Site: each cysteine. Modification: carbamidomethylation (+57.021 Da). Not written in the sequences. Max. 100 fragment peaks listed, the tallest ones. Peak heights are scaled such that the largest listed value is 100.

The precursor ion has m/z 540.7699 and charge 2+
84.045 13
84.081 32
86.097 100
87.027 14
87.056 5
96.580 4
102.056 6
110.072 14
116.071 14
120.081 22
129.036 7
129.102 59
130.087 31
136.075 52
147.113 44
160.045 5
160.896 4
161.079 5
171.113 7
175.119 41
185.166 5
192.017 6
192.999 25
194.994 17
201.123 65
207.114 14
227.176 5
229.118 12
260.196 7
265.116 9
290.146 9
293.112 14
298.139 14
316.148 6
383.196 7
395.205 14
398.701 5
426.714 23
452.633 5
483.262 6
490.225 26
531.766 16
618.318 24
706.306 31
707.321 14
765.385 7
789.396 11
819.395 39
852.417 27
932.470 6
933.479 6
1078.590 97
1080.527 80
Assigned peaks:
- y1, 175.119
- y2, 290.146
- y4, 490.225
- y5, 618.318
- y6, 765.385
- y6²⁺, 383.196
- y7, 852.417
- y7²⁺, 426.714
- b2, 229.118
- b3, 316.148
- b3-H2O, 298.139
- a2, 201.123
- precursor-H2O²⁺, 531.766
- precursor, 1080.527
- immonium E-H2O, 84.045
- immonium K-NH3, 84.081
- immonium L/I, 86.097
- immonium E, 102.056
- immonium F, 120.081
Matches:
#1 DLSFKAEDR, probability 0.99
Modifications: none
Molecular formula: C46H73N13O17
Precursor neutral mass: 1079.525 Da

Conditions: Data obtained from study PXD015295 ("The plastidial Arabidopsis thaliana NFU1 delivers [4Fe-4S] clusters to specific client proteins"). Derived from Arabidopsis thaliana. Proteolytic enzyme: trypsin. Analysis was carried out on Q Exactive. Fragments with a clear isotope pattern were recalculated as singly charged ions.